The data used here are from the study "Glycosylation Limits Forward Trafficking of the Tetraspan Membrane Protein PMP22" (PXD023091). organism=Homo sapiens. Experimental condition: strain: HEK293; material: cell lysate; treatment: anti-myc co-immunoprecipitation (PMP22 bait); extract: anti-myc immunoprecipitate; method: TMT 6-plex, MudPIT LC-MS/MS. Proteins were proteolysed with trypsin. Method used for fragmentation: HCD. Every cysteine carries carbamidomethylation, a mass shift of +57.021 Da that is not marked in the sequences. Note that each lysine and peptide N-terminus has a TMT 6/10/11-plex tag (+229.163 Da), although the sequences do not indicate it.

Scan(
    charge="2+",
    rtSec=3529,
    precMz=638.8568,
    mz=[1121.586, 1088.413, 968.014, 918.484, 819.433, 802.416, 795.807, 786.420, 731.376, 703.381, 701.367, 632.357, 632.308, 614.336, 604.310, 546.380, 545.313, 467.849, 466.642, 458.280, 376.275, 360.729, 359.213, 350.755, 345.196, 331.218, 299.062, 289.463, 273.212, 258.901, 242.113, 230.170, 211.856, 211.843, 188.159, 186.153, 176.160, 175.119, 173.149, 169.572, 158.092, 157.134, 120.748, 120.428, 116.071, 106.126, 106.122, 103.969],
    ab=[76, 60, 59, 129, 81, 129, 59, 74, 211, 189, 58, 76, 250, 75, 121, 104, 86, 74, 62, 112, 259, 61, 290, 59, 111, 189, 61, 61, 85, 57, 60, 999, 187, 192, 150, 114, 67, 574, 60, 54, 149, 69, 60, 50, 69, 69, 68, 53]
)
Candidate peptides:
* EVSSATNALR [firm]
Modifications: only the fixed ones
Theoretical neutral mass: 1275.6986 Da
Share of listed intensity explained: 48%
Cleavages seen: 6 of 9
Protein's organism: Homo sapiens
Measured neutral mass: 1275.699 Da
Order not fixed by the main ion series: S4-A5, T6-N7, A8-L9
Fragment matches: 175.119 = y1 | 819.433 = y8 | 359.213 = b1 | 458.280 = b2 | 545.313 = b3 | 703.381 = b5 | 918.484 = b7 | 158.092 = y1-NH3 | 802.416 = y8-NH3 | 614.336 = b4-H2O | 786.420 = b6-H2O | 331.218 = a1 | 230.170 = whole tag